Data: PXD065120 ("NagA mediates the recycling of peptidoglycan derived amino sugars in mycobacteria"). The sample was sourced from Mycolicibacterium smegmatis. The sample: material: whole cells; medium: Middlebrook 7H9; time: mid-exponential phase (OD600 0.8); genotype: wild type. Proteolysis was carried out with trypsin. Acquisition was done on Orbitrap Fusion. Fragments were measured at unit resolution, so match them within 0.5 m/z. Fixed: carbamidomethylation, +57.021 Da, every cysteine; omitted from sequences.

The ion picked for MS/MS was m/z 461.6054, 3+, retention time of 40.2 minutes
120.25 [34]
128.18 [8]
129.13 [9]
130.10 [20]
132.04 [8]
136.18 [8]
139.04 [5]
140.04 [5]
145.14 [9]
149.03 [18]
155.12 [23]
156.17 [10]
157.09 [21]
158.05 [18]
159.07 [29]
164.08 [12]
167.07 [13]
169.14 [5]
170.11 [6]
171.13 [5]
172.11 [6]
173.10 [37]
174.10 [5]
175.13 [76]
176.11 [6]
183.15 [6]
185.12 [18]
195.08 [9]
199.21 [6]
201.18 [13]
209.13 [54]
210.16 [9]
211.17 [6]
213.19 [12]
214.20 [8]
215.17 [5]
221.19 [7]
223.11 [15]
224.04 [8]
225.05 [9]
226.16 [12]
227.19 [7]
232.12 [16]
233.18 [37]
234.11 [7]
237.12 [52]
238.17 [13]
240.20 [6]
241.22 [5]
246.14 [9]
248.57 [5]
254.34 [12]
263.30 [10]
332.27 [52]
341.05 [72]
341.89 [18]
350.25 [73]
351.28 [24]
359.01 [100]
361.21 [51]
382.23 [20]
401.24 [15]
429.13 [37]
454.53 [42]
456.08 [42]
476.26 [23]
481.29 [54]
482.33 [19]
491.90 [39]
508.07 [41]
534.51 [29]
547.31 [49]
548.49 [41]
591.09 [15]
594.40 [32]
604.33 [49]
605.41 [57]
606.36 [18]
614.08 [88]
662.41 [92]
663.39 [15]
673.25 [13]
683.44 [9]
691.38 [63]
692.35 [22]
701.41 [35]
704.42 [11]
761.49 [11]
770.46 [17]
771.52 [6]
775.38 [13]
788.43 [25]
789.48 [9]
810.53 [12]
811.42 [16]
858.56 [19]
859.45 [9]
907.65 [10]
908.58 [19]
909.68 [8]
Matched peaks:
ion	m/z
imm(F)	120.25
a1	129.13
y1-H2O	157.09
y1	175.13
b3++	185.12
a2	226.16
b4++	263.30
y3	401.24
b9++	491.90
y9++	508.07
y5	605.41
y5 iso1	606.36
y11++	614.08
y6	704.42
y7	761.49
y8	858.56
y8 iso1	859.45
Peptide call: RPDRPGVGFLLR
Reliability: 0.99
Monoisotopic mass: 1381.7943 Da
Bonds covered: 8 of 11
Order taken from the database: P2-D3, G8-F9